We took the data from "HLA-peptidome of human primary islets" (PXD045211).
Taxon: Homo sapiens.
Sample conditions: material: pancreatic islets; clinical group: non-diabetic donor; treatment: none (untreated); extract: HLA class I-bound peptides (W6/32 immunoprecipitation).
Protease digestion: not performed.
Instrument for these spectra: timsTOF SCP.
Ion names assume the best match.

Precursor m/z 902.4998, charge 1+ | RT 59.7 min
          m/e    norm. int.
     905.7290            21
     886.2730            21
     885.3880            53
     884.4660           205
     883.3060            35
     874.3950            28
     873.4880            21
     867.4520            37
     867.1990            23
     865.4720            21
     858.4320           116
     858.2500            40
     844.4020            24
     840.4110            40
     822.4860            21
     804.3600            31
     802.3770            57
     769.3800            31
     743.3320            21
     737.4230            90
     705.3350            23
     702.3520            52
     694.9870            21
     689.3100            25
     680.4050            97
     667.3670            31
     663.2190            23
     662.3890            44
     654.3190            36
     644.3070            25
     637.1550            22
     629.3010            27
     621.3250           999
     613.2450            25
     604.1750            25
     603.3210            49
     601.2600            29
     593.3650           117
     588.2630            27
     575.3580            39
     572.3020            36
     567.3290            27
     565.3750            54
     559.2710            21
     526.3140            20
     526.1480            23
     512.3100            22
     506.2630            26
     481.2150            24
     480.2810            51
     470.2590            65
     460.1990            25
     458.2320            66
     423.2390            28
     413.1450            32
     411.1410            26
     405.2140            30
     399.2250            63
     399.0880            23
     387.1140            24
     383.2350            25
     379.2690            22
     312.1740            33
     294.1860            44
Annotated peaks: 621.33: y6, 884.47: parent-H2O, 593.37: b6, 680.41: b7, 737.42: b8, 399.23: internal PTLS, 565.38: a6, 480.28: b5, 603.32: y6-H2O, 662.39: b7-H2O, 575.36: b6-H2O, 405.21: y4-H2O, 506.26: y5-H2O
Plausible peptides:
1. APIPTLSGF - near certain, 99%
Mods: none
Chemical formula: C43H67N9O12
Bonds covered: 5 of 8
Source protein: Synergin gamma (SYNRG, Q9UMZ2)
Protein positions: 383-391
Measured neutral mass: 901.493 Da
Order not shown by the fragments: A1-I3, P4-T5